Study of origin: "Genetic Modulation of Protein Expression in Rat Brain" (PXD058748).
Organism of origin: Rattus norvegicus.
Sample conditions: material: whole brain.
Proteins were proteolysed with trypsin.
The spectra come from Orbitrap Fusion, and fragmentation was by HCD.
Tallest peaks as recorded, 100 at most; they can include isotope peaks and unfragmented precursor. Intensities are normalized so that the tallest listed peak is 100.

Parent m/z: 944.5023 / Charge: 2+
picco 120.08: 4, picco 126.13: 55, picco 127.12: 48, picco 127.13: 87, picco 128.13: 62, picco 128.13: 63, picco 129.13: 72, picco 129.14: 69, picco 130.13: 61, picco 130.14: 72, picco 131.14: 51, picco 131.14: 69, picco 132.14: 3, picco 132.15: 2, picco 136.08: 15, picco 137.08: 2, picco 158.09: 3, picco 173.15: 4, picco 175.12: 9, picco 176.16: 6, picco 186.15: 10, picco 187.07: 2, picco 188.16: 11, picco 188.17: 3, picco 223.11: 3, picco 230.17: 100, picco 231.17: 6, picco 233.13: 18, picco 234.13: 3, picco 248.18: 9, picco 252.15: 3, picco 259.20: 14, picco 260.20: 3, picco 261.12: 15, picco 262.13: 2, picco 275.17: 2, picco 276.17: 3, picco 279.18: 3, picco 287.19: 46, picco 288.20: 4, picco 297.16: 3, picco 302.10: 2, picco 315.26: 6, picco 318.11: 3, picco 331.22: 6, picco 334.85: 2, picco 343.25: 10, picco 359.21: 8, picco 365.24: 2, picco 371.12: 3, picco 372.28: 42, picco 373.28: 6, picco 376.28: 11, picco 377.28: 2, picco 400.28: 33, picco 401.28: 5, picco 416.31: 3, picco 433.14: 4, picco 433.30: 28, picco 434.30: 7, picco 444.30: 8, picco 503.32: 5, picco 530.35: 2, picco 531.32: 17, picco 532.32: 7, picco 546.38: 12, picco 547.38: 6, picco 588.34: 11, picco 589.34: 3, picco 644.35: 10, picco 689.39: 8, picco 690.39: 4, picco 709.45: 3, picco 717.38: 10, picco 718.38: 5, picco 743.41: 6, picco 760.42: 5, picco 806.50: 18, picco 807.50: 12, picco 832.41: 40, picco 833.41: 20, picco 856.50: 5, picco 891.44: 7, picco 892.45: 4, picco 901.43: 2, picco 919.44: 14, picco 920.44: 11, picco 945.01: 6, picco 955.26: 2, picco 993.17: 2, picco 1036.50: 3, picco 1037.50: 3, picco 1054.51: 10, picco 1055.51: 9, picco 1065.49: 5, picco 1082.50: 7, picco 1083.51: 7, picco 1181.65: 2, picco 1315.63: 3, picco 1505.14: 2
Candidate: (tmt)-GIMGEDSYPYIGK(tmt)
Conf.: confident, 99%
Close rivals: -
Elemental formula: C80[13C]8H136N16[15N]2O25S; Calculated mass: 1886.9854 Da; Intensity explained: 88%; Backbone bonds with an ion: 12 of 12; Protein's organism: Rattus norvegicus; Neutral mass: 1886.990 Da; Stretches of unproven order: none
Fragment matches:
* 126.13 = tag reporter
* 127.12 = tag reporter
* 127.13 = tag reporter
* 128.13 = tag reporter
* 128.13 = tag reporter
* 129.13 = tag reporter
* 129.14 = tag reporter
* 130.13 = tag reporter
* 130.14 = tag reporter
* 131.14 = tag reporter
* 131.14 = tag reporter
* 132.14 = tag reporter 13C
* 132.15 = tag reporter 13C
* 136.08 = imm Y
* 137.08 = imm Y 13C
* 187.07 = internal-GE
* 230.17 = intact tag
* 231.17 = intact tag 13C
* 233.13 = internal-YP-28
* 234.13 = internal-YP-28 13C
* 259.20 = a1
* 260.20 = a1 13C
* 261.12 = internal-YP
* 262.13 = internal-YP 13C
* 287.19 = b1
* 288.20 = b1 13C
* 302.10 = internal-GED
* 318.11 = internal-MGE
* 372.28 = a2
* 373.28 = a2 13C
* 376.28 = y1
* 377.28 = y1 13C
* 400.28 = b2
* 401.28 = b2 13C
* 433.14 = internal-MGED
* 433.30 = y2
* 434.30 = y2 13C
* 503.32 = a3
* 531.32 = b3
* 532.32 = b3 13C
* 546.38 = y3
* 547.38 = y3 13C
* 588.34 = b4
* 589.34 = b4 13C
* 689.39 = a5
* 690.39 = a5 13C
* 709.45 = y4
* 717.38 = b5
* 718.38 = b5 13C
* 806.50 = y5
* 807.50 = y5 13C
* 832.41 = b6
* 833.41 = b6 13C
* 891.44 = a7
* 892.45 = a7 13C
* 901.43 = b7-18
* 919.44 = b7
* 920.44 = b7 13C
* 1054.51 = a8
* 1055.51 = a8 13C
* 1082.50 = b8
* 1083.51 = b8 13C